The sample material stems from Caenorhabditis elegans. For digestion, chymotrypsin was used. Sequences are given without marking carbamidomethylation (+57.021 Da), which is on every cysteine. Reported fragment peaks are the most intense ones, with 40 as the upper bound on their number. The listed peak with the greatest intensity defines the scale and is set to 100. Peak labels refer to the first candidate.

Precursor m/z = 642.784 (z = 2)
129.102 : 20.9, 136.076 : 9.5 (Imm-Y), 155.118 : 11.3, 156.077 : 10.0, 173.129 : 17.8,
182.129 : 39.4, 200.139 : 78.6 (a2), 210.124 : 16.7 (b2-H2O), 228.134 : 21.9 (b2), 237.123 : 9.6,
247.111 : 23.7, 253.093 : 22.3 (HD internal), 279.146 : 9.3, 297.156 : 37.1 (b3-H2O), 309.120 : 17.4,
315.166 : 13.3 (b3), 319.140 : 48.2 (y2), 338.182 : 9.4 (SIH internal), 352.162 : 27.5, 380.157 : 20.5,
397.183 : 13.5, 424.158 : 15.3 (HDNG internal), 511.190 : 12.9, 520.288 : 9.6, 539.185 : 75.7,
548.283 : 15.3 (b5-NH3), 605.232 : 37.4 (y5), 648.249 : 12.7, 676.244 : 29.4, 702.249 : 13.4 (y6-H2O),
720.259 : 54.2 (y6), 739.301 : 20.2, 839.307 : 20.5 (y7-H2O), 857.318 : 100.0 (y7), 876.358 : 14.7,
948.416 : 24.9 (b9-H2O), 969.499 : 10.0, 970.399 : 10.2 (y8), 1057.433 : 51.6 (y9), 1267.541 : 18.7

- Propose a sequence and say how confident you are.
  QVSIHDNGDHY
How sure: firm

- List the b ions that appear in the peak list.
  b2 and b3.

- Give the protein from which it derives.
  Sodium/potassium-transporting ATPase subunit alpha (eat-6, Q27461), residues 466 to 476.

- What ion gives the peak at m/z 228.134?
  m/z 228.134 is b2: the first 2 residues (QV), charge 1+.

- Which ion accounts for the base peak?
  m/z 857.318 represents y7, namely the last 7 residues (HDNGDHY), charge 1+.